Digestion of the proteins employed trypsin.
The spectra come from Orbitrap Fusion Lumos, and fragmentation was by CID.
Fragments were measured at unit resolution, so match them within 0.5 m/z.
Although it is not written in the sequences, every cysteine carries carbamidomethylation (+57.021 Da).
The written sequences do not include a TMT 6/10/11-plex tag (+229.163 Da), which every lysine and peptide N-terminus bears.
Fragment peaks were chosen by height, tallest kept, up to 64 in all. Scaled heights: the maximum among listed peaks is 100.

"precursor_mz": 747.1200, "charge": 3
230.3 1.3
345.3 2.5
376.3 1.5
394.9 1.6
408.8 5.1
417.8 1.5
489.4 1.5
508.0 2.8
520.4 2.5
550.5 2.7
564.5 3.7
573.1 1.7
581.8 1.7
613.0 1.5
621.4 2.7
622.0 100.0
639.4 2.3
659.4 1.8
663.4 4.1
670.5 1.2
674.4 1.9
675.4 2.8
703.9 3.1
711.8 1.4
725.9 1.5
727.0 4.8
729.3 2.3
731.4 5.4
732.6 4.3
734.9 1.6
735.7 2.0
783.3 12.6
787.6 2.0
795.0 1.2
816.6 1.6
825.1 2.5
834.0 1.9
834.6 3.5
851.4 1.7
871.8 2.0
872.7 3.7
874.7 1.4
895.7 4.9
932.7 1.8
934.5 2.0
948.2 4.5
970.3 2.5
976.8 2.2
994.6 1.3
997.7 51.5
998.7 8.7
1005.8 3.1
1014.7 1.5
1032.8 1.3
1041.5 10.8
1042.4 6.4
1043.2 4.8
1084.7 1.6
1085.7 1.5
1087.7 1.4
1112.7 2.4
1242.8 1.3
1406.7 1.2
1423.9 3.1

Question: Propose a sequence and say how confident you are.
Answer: AASKPTLDPIITVEGLR, probability 99%

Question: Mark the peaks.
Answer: 345.3 = y3 | 997.7 = y9 | 1112.7 = y10 | 1423.9 = y13 | 934.5 = y15^2 | 970.3 = y16^2 | 408.8 = b4^2 | 508.0 = b6^2 | 564.5 = b7^2 | 1242.8 = b8 | 622.0 = b8^2 | 727.0 = b10^2 | 783.3 = b11^2 | 948.2 = b14^2 | 976.8 = b15^2 | 895.7 = b5-18 | 825.1 = b12-18^2 | 998.7 = y9 iso1

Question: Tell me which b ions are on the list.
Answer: b4, b6, b7, b8, b10, b11, b14 and b15.

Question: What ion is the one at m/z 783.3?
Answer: The peak at m/z 783.3 belongs to b11^2, i.e. the first 11 residues (AASKPTLDPII), charge 2+.

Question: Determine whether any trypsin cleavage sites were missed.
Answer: No missed sites.

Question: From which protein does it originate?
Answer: Cysteine-rich protein 2-binding protein (KAT14, Q9H8E8), residues 228 to 244.